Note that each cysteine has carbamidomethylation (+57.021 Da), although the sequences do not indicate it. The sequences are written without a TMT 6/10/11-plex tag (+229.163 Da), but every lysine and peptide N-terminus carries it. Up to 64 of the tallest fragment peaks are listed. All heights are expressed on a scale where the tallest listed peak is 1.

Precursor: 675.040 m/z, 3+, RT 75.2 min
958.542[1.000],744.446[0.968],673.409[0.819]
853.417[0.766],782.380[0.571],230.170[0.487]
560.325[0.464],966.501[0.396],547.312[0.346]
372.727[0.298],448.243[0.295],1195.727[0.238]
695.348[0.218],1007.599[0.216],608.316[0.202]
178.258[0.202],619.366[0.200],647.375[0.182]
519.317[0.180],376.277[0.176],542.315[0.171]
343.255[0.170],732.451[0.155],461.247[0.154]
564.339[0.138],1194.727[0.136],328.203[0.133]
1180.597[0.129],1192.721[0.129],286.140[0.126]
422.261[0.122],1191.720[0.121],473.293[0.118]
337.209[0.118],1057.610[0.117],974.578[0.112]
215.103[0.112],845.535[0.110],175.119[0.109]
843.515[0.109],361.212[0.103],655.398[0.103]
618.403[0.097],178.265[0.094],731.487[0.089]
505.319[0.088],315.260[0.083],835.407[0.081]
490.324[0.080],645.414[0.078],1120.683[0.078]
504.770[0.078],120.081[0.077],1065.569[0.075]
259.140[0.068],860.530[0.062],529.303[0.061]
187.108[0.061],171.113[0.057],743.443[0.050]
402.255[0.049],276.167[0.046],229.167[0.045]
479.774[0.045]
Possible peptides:
1. ATASLAVDVIASSFGQTR (prob. 99%)
PTMs: only the fixed ones
Elemental formula: C85[13C]4H148N23[15N]O29
Theoretical neutral mass: 2022.0949 Da
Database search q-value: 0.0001
Neutral mass: 2022.098 Da
Order taken from the database: A1-T2, G15-Q16
Marked peaks: y1 175.119 | y2 276.167 | y4 461.247 | y5 608.316 | y6 695.348 | y7 782.380 | y8 853.417 | y9 966.501 | y10 1065.569 | y11 1180.597 | b2 402.255 | b3 473.293 | b4 560.325 | b5 673.409 | b6 744.446 | b7 843.515 | b8 958.542 | b9 1057.610 | y2-NH3 259.140 | y8-H2O 835.407 | b4-H2O 542.315 | b5-H2O 655.398 | a5 645.414 | int(AV) 171.113 | int(VD-CO) 187.108 | int(VD) 215.103 | int(AVD) 286.140 | imm. F 120.081 | tag ion 230.170
Likely co-fragmented peptide: LFELLEK [z=2] - y1 376.277 | b2 490.324 | y2 505.319 | y3 618.403 | b3 619.366 | y4 731.487 | b4 732.451 | b5 845.535 | y5 860.530 | b6 974.578 | y6 1007.599

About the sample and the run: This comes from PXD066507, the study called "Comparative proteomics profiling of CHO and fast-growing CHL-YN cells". The sample was sourced from Cricetulus griseus. Recorded for this sample: tmt channels: CHO-K1-IgG cells, CHL-YN-IgG cells, lung tissue (triplicates); fraction: 24. Enzymatic digestion was performed using trypsin. The spectra come from Orbitrap Fusion Lumos, and fragmentation was by HCD.